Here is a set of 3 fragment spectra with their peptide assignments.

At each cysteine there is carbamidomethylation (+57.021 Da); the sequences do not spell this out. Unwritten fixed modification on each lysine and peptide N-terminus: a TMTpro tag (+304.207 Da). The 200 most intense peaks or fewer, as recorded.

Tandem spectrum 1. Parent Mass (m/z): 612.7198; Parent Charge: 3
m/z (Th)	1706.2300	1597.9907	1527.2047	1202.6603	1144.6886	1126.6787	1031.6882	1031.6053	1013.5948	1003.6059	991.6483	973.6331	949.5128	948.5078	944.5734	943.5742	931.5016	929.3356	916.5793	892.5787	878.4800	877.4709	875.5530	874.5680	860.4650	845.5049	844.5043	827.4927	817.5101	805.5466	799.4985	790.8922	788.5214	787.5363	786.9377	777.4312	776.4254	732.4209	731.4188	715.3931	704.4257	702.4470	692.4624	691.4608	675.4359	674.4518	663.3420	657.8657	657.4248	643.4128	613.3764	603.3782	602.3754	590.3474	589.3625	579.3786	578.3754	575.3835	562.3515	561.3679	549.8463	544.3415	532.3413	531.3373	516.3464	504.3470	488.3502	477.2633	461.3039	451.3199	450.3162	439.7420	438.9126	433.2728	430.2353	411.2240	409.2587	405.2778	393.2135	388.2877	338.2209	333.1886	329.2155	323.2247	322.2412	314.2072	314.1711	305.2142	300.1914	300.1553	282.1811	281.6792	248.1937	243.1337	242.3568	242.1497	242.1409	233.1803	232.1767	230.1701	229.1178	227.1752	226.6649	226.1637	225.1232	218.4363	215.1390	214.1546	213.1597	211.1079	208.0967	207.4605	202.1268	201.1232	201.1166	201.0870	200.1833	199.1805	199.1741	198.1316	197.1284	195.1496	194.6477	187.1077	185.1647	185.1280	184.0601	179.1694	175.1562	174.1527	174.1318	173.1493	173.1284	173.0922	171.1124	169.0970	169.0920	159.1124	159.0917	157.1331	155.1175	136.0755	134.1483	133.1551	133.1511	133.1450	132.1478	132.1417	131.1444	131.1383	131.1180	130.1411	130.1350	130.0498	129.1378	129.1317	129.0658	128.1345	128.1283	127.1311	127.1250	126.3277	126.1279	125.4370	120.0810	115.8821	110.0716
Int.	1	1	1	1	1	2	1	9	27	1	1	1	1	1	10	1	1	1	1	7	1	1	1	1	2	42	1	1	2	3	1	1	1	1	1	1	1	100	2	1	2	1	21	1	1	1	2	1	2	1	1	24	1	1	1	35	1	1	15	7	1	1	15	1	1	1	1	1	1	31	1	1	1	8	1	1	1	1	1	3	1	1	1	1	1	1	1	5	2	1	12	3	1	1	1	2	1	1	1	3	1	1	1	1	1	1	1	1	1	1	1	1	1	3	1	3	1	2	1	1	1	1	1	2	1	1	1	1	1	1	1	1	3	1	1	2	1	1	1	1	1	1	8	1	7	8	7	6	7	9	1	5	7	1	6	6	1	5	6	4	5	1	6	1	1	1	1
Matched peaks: 451.32 is y1, 226.16 is y1^2, 579.38 is y2, 692.46 is y3, 805.55 is y4, 892.58 is y5, 991.65 is y6, 702.45 is y10^2, 433.27 is b1, 532.34 is b2, 603.38 is b3, 732.42 is b4, 845.50 is b5, 944.57 is b6, 1031.61 is b7, 1144.69 is b8, 561.37 is y2-H2O, 562.35 is y2-NH3, 281.68 is y2-NH3^2, 674.45 is y3-H2O, 675.44 is y3-NH3, 338.22 is y3-NH3^2, 787.54 is y4-H2O, 788.52 is y4-NH3, 874.57 is y5-H2O, 875.55 is y5-NH3, 973.63 is y6-H2O, 715.39 is b4-NH3, 827.49 is b5-H2O, 1013.59 is b7-H2O, 1126.68 is b8-H2O, 405.28 is a1, 504.35 is a2, 575.38 is a3, 704.43 is a4, 817.51 is a5, 916.58 is a6, 1003.61 is a7, 159.11 is int(VS-CO), 169.10 is int(VS-H2O), 171.11 is int(VA), 173.09 is int(AE-CO), 173.13 is int(SL-CO), 185.16 is int(IV-CO), 187.11 is int(VS), 199.18 is int(LL-CO), 201.09 is int(AE), 201.12 is int(SL), 213.16 is int(IV), 214.15 is int(LQ-CO), 215.14 is int(EI-CO), 225.12 is int(EI-H2O), 227.18 is int(LL), 242.15 is int(LQ), 243.13 is int(EI), 282.18 is int(IVS-H2O), 300.16 is int(VAE), 300.19 is int(IVS), 314.17 is int(AEI), 314.21 is int(SLL), 305.21 is intact tag, 126.13 is reporter ion, 127.13 is reporter ion, 127.13 is reporter ion, 128.13 is reporter ion, 128.13 is reporter ion, 129.13 is reporter ion, 129.14 is reporter ion, 130.14 is reporter ion, 130.14 is reporter ion, 131.14 is reporter ion, 131.14 is reporter ion, 132.14 is reporter ion, 132.15 is reporter ion, 133.15 is reporter ion, 133.15 is reporter ion, 133.16 is reporter ion, 134.15 is reporter ion, 174.13 is int(SL-CO) iso1, 200.18 is int(LL-CO) iso1, 202.13 is int(SL) iso1, 226.66 is y1^2 iso1
Match: QVAEIVSLLQK [99%]
Mods: only the fixed ones; Theoretical neutral mass: 1835.1377 Da; Cleavages seen: 10 of 10; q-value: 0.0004; Protein match: Mitochondrial proton/calcium exchanger protein (LOC103067614, A0A9F2NR53); Protein's organism: Python bivittatus

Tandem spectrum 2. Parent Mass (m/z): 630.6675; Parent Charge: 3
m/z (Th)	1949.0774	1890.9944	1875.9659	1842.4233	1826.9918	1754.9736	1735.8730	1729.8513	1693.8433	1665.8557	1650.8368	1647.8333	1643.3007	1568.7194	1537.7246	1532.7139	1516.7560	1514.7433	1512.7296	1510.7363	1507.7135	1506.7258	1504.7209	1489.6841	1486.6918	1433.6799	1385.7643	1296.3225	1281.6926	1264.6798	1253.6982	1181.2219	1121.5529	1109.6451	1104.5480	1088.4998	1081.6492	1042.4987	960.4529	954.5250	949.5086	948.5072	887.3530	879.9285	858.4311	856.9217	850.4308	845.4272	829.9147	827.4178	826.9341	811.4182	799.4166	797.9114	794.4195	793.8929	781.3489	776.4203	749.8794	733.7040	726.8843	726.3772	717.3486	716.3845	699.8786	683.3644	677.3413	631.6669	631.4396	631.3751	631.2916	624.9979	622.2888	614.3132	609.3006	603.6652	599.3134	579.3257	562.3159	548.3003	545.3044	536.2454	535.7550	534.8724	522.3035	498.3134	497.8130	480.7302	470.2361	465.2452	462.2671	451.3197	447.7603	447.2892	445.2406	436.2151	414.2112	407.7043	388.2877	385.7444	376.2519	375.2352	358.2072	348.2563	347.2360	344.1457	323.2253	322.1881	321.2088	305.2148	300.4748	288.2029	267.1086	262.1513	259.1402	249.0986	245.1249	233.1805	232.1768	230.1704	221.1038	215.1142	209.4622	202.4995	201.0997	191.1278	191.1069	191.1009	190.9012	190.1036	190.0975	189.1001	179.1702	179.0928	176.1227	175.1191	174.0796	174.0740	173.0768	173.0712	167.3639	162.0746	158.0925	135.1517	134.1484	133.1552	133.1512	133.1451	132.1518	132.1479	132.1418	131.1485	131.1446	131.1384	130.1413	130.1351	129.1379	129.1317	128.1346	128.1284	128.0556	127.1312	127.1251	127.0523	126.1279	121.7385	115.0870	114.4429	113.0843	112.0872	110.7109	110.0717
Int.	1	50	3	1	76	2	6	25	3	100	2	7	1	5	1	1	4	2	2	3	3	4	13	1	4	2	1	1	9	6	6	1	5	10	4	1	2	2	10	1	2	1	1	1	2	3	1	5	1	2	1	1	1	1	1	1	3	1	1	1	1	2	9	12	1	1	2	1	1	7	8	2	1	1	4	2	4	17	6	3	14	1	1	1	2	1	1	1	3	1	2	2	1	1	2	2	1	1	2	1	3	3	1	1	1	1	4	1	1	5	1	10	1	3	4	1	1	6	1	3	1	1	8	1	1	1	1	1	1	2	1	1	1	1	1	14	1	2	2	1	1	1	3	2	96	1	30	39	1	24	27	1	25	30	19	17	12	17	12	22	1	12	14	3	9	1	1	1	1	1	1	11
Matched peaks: 175.12 is y1, 375.24 is y3, 462.27 is y4, 609.30 is y5, 781.35 is y7, 1514.74 is y11, 376.25 is b1, 447.29 is b2, 562.32 is b3, 497.81 is b4^2, 1109.65 is b5, 1281.69 is b7, 158.09 is y1-NH3, 259.14 is y2-NH3, 358.21 is y3-NH3, 445.24 is y4-NH3, 545.30 is y5-CH4SO, 717.35 is y7-CH4SO, 1264.68 is y9-CH4SO, 348.26 is a1, 1081.65 is a5, 1253.70 is a7, 625.00 is prec-NH3^3, 112.09 is imm. R-NH3, 305.21 is intact tag, 126.13 is reporter ion, 127.13 is reporter ion, 127.13 is reporter ion, 128.13 is reporter ion, 128.13 is reporter ion, 129.13 is reporter ion, 129.14 is reporter ion, 130.14 is reporter ion, 130.14 is reporter ion, 131.14 is reporter ion, 131.14 is reporter ion, 131.15 is reporter ion, 132.14 is reporter ion, 132.15 is reporter ion, 132.15 is reporter ion, 133.15 is reporter ion, 133.15 is reporter ion, 133.16 is reporter ion, 134.15 is reporter ion, 135.15 is reporter ion, 176.12 is y1 iso1, 498.31 is b4^2 iso1
Match: AADKDGDM[+15.9949]SVTR [90%]
Mods: oxidation on M8; Theoretical neutral mass: 1888.9810 Da; Cleavages seen: 9 of 11; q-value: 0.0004; Protein match: Reticulocalbin-3 isoform X1 (RCN3, A0A9F5IGG1); Protein's organism: Python bivittatus

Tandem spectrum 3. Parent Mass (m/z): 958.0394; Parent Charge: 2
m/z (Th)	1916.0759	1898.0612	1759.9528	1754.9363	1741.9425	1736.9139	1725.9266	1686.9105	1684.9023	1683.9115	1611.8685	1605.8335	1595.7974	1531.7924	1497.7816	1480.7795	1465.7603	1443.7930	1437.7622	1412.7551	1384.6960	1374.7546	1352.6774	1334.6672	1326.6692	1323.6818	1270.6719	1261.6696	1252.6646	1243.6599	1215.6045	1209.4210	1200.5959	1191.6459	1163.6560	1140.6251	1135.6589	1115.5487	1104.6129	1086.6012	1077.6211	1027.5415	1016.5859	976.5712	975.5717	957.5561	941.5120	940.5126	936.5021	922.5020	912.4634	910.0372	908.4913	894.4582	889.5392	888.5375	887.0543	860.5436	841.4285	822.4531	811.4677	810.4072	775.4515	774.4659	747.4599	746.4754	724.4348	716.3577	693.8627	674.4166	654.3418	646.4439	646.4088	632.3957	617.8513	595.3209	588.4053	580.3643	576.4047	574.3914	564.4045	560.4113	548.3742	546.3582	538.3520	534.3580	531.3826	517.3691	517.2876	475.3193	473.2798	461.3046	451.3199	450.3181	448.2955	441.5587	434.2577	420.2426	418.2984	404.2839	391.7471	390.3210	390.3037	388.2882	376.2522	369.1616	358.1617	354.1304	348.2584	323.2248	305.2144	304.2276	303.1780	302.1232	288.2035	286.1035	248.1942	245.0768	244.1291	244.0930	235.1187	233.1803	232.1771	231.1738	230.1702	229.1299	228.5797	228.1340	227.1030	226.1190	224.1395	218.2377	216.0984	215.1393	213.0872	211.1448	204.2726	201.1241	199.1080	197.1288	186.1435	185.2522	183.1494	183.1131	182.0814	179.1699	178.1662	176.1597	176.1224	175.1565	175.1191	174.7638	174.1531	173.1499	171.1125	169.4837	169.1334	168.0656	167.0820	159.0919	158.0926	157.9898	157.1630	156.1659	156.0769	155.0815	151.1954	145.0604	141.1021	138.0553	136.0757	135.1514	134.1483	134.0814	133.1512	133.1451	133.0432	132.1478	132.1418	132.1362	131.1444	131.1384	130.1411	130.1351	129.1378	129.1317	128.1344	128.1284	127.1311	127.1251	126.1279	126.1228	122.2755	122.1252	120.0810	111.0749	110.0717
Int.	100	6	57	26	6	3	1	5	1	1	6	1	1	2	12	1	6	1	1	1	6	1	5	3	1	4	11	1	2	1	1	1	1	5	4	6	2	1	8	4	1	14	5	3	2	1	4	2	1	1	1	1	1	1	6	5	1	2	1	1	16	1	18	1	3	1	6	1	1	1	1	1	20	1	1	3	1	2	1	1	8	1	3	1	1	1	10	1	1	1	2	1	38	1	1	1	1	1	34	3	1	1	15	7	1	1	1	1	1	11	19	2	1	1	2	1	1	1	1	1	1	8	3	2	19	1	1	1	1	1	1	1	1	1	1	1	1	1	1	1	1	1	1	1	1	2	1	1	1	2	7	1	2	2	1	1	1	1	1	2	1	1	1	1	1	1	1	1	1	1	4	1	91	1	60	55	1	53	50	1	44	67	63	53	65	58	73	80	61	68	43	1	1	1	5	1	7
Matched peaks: 451.32 is y1, 564.40 is y2, 724.43 is y3, 811.47 is y4, 940.51 is y5, 1027.54 is y6, 1140.63 is y7, 1384.70 is y9, 1497.78 is y10, 418.30 is b1, 531.38 is b2, 646.41 is b3, 775.45 is b4, 888.54 is b5, 975.57 is b6, 1104.61 is b7, 1191.65 is b8, 922.50 is y5-H2O, 1086.60 is b7-H2O, 390.30 is a1, 747.46 is a4, 860.54 is a5, 1163.66 is a8, 358.16 is int(LDE), 133.04 is imm. C(cam), 305.21 is intact tag, 126.12 is reporter ion, 126.13 is reporter ion, 127.13 is reporter ion, 127.13 is reporter ion, 128.13 is reporter ion, 128.13 is reporter ion, 129.13 is reporter ion, 129.14 is reporter ion, 130.14 is reporter ion, 130.14 is reporter ion, 131.14 is reporter ion, 131.14 is reporter ion, 132.14 is reporter ion, 132.14 is reporter ion, 132.15 is reporter ion, 133.15 is reporter ion, 133.15 is reporter ion, 134.15 is reporter ion, 135.15 is reporter ion
Match: ILDELSESCIK [99%]
Mods: only the fixed ones; Theoretical neutral mass: 1914.0629 Da; Cleavages seen: 10 of 10; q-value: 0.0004; Protein match: von Willebrand factor (VWF, A0A9F2R5I8); Protein's organism: Python bivittatus

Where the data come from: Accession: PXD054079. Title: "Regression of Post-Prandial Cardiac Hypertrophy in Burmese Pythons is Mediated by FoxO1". Species: Python bivittatus. The enzyme used for digestion was trypsin. Measured on Q Exactive HF-X. Processing: isotope clusters collapsed and converted to charge 1; other peaks left as measured.